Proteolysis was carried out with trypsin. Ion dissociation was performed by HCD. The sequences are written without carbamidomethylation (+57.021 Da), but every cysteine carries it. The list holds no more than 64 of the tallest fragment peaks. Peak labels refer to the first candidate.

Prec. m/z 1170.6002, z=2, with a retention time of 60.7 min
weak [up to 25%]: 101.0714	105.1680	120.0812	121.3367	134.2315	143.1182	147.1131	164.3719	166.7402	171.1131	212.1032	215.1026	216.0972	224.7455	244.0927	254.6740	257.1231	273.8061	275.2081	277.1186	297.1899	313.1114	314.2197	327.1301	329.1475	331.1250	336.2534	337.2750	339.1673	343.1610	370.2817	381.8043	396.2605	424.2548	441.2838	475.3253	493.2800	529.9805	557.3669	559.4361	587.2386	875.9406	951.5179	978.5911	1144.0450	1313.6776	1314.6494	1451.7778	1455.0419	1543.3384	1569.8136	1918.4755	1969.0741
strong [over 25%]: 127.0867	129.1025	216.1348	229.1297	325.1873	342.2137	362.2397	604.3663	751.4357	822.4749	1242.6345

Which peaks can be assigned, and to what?
- y1 +K, 147.11
- y2 +K, 275.21
- y3 +S, 362.24
- y4 +I, 475.33
- y5 +E, 604.37
- y6 +F, 751.44
- y7 +A, 822.47
- y8 +E, 951.52
- y10 +YQ, 1242.63
- y11 +A, 1313.68
- b2 +(carb)-KG, 229.13
- b3 +I, 342.21
- b4 +V, 441.28
- y1-H2O, 129.10
- b2-NH3, 212.10
- b3-NH3, 325.19
- b4-NH3, 424.25
- a3, 314.22
- int. GI-CO, 143.12
- int. GI, 171.11
- int. VD, 215.10
- int. QS, 216.10
- int. SK, 216.13
- int. DQ, 244.09
- int. QQ, 257.12
- int. FE, 277.12
- int. QEA, 329.15
- int. DQS, 331.13
- int. VDQ, 343.16
- imm Q, 101.07
- imm F, 120.08

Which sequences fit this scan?
(carb)-KGIVDQSQQAYQEAFEISKK [probable, 85%] or K(carb)GIVDQSQQAYQEAFEISKK [outside chance, 15%]

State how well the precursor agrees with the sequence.
Using the theoretical m/z of 1170.5951, one obtains an error of +4.3 ppm.

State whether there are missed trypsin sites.
2, after K1 and K19.

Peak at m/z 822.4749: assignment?
You are looking at y7 at m/z 822.4749, which corresponds to the last 7 residues (AFEISKK), charge 1+.

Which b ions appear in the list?
b2, b3 and b4.